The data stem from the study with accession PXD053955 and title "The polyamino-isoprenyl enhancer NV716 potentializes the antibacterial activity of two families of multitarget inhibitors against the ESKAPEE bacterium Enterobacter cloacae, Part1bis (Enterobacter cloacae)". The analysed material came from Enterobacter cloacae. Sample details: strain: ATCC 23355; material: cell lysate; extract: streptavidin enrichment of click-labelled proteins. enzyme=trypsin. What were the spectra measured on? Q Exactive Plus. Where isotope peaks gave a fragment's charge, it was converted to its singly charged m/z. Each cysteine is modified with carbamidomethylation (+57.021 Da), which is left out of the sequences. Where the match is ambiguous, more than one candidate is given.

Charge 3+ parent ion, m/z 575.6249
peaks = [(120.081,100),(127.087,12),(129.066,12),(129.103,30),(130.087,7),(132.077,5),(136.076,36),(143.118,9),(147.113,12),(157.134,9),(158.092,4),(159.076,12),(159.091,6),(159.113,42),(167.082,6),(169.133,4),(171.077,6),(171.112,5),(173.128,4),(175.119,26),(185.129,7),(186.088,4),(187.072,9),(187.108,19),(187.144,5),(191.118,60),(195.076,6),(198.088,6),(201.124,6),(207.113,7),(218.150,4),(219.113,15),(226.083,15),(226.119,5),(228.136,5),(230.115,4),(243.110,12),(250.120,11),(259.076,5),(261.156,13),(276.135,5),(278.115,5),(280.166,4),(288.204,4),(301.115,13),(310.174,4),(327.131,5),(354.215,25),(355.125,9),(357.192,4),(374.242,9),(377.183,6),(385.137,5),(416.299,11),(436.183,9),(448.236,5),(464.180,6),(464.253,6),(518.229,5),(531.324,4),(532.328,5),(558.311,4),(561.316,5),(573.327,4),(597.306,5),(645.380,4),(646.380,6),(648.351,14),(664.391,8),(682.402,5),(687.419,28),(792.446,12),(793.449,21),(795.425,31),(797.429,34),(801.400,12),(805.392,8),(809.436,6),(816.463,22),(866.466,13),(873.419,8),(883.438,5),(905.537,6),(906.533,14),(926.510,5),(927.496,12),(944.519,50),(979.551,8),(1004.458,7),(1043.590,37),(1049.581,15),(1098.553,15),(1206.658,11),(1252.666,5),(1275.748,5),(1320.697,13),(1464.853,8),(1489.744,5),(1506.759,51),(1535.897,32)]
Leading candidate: AFGENYVQEGVDKIR
Probability correct: 99%
Theoretical neutral mass: 1723.8529 Da | Share of listed intensity explained: 42% | Backbone bonds with an ion: 12 of 14 | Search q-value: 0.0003 | Measured neutral mass: 1723.853 Da | Residues whose order the peaks leave open: A1-F2, G10-V11
Identified fragments: 175.12 (y1); 288.20 (y2); 416.30 (y3); 531.32 (y4); 687.42 (y6); 816.46 (y7); 944.52 (y8); 1043.59 (y9); 1206.66 (y10); 1320.70 (y11); 1506.76 (y13); 219.11 (b2); 276.14 (b3); 158.09 (y1-NH3); 926.51 (y8-H2O); 927.50 (y8-NH3); 464.25 (y8-NH3^2); 1489.74 (y13-NH3); 191.12 (a2); 301.12 (internal GEN); 377.18 (internal NYV); 464.18 (internal GENY); 120.08 (Imm-F); 136.08 (Imm-Y)